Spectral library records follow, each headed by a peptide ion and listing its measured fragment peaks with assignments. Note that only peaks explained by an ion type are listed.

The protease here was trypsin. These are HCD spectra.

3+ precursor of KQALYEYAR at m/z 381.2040
{102.06, 9} imm(E)
{112.09, 4} imm(R-NH3)
{136.08, 100} imm(Y)
{158.09, 9} y1-NH3
{175.12, 52} y1
{207.11, 10} internal-YA-CO
{229.13, 11} y2-NH3
{235.11, 3} internal-YA
{240.13, 6} b2-NH3
{246.16, 22} y2
{257.16, 4} b2
{311.17, 3} b3-NH3
{313.19, 6} internal-QAL
{328.20, 5} b3
{409.22, 36} y3
{413.29, 4} a4
{441.28, 17} b4
{520.25, 14} y4-H2O
{538.26, 23} y4
{604.34, 5} b5
{701.32, 4} y5
Certainty: very high, 99%

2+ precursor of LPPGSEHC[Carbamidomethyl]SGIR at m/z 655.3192
{110.07, 7} imm(H)
{127.09, 2} internal-PG-CO
{155.08, 2} internal-PG
{175.12, 10} y1
{183.15, 35} a2
{195.11, 2} internal-PP
{211.14, 15} b2
{290.19, 2} b3-H2O
{432.26, 3} y4
{468.21, 1} internal-PPGSE
{501.73, 5} y9++
{508.22, 1} internal-PGSEH
{550.25, 26} y10++
{590.27, 2} y11-NH3++
{592.29, 5} y5
{598.78, 50} y11++
{729.35, 16} y6
{858.39, 4} y7
{945.42, 4} y8
{1002.44, 15} y9
{1081.48, 2} y10-H2O
{1082.48, 5} y10-NH3
{1099.50, 100} y10
Certainty: very high, 99%

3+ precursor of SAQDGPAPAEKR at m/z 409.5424
{101.07, 15} imm(Q)
{127.09, 8} internal-GP-CO
{131.08, 59} a2
{141.10, 9} internal-PA-CO
{155.08, 10} internal-GP
{159.08, 11} b2
{169.10, 12} internal-PA
{175.12, 49} y1
{303.21, 36} y2
{413.23, 8} y8++
{503.29, 26} y4
{600.35, 100} y5
Certainty: very high, 99%

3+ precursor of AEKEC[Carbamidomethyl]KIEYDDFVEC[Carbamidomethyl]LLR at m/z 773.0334
{102.06, 9} imm(E)
{120.08, 25} imm(F)
{136.08, 28} imm(Y)
{173.09, 34} a2
{175.12, 25} y1
{201.09, 18} b2
{215.14, 4} internal-IE-CO
{235.11, 5} internal-DF-CO
{243.13, 8} internal-IE
{263.10, 4} internal-DF
{272.07, 5} internal-EC[Carbamidomethyl]-H2O
{288.20, 12} y2
{289.13, 7} internal-C[Carbamidomethyl]K
{290.08, 6} internal-EC[Carbamidomethyl]
{329.18, 5} b3
{394.12, 6} internal-YDD
{401.29, 9} y3
{402.22, 4} internal-C[Carbamidomethyl]KI
{418.18, 4} internal-KEC[Carbamidomethyl]
{440.21, 5} b4-H2O
{458.22, 10} b4
{531.26, 7} internal-EC[Carbamidomethyl]KI
{546.27, 6} internal-KEC[Carbamidomethyl]K
{561.32, 42} y4
{618.25, 6} b5
{633.79, 7} b10++
{672.35, 8} y5-H2O
{690.36, 100} y5
{691.30, 10} b11++
{746.35, 10} b6
{789.43, 63} y6
{841.42, 6} b7-H2O
{859.44, 6} b7
{936.50, 34} y7
{988.48, 8} b8
{1051.52, 35} y8
{1059.00, 5} y16++
{1166.55, 27} y9
{1329.61, 24} y10
{1381.60, 5} b11
{1458.66, 15} y11
{1571.75, 5} y12
Certainty: very high, 99%